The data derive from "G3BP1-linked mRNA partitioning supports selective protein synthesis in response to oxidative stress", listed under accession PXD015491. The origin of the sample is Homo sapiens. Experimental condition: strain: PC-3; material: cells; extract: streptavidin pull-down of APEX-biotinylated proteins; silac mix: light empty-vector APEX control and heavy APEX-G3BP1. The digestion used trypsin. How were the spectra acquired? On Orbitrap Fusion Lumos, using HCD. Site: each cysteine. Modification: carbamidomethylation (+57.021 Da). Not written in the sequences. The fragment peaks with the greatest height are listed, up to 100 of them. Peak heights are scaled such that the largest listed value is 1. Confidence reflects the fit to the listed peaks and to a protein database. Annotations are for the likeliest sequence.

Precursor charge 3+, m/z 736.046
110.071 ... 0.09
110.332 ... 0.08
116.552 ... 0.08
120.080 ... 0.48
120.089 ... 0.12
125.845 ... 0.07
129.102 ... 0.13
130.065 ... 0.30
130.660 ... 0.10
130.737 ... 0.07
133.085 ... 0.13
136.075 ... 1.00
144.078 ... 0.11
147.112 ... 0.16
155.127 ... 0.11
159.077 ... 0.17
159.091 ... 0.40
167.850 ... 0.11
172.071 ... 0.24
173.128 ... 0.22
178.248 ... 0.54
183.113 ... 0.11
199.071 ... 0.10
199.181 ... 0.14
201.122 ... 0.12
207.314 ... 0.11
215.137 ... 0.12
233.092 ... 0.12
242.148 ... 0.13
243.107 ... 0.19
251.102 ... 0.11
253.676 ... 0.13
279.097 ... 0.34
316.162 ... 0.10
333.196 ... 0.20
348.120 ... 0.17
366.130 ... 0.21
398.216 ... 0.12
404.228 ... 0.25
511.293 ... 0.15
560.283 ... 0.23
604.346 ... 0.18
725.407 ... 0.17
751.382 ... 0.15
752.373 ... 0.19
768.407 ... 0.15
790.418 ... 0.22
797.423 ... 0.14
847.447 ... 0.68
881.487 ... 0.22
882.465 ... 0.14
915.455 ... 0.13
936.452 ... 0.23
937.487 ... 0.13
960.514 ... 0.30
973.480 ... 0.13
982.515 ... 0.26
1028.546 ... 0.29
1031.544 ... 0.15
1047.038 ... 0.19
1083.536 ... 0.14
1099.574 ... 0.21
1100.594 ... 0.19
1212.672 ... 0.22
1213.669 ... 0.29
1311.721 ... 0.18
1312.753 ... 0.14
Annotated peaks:
155.127	y1+
398.216	y3+
511.293	y4+
768.407	y6+
881.487	y7+
1028.546	y8+
1099.574	y9+
1212.672	y10+
1311.721	y11+
982.515	y17++
172.071	b2+
243.107	b3+
751.382	y6-NH3+
144.078	a2+
110.071	imm(H)
120.080	imm(F)
1213.669	y10+ iso1
Top candidate: NGADSEALHVLAFLQELNEK[Label:13C(6)15N(2)]
Match confidence: almost certain
PTMs: a heavy SILAC label on K20 | Theoretical neutral mass: 2205.1157 Da | Share of listed intensity explained: 26% | Cleavages seen: 11 of 19 | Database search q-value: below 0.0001 | Source protein: Interferon-induced protein with tetratricopeptide repeats 2 (IFIT2, P09913) | Location: 426-445 | Species: Homo sapiens | Measured neutral mass: 2205.116 Da | Order not shown by the fragments: N1-G2, D4-H9, Q15-E16, N18-E19